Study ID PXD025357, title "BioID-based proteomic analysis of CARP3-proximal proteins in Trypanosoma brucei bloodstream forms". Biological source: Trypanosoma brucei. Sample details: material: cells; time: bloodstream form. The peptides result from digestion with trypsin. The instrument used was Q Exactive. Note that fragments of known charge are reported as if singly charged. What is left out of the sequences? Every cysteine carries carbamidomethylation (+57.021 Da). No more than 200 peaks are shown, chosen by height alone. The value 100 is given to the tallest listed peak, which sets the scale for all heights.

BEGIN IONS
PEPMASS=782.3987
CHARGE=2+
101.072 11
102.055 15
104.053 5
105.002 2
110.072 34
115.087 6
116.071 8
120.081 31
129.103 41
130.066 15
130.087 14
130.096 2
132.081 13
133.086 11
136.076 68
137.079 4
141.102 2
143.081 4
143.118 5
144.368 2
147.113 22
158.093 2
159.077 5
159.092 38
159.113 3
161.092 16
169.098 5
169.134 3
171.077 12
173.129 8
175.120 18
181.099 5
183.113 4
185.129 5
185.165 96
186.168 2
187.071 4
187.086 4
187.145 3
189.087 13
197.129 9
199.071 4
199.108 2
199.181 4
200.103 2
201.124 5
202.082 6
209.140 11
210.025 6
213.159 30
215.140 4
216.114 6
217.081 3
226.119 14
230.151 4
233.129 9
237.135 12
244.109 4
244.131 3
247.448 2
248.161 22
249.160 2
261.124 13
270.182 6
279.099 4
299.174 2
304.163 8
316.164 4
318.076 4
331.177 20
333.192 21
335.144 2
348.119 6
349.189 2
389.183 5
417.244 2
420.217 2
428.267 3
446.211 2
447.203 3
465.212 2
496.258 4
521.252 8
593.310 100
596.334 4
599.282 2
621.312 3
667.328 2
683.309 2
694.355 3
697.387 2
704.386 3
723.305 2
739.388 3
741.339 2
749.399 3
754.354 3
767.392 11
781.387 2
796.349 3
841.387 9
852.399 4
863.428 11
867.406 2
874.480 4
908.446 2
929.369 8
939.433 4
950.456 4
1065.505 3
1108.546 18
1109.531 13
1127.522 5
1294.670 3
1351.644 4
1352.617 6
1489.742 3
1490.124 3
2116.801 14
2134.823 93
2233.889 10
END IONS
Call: LVGWGTSNGVPYWK
Probability correct: 0.99
Elemental formula: C75H106N18O19
Error: -3.4 ppm
Matched intensity: 39%
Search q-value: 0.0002
From protein: Cysteine peptidase C (CPC) (Tb06.3D8.230, D6XHE1)
Position in protein: 286-299
Precursor neutral mass: 1562.783 Da
Order not fixed by the main ion series: L1-V2, G5-N8, G9-V10
Explained peaks:
  147.11 y(1)
  333.19 y(2)
  496.26 y(3)
  593.31 y(4)
  749.40 y(6)
  1108.55 y(10)
  1351.64 y(12)
  213.16 b(2)
  270.18 b(3)
  129.10 y(1)-18
  130.09 y(1)-17
  316.16 y(2)-17
  667.33 y(12)-18(2+)
  185.17 a(2)
  447.20 int(PYW)
  136.08 Imm-Y
  159.09 Imm-W
  137.08 Imm-Y isotope
  186.17 a(2) isotope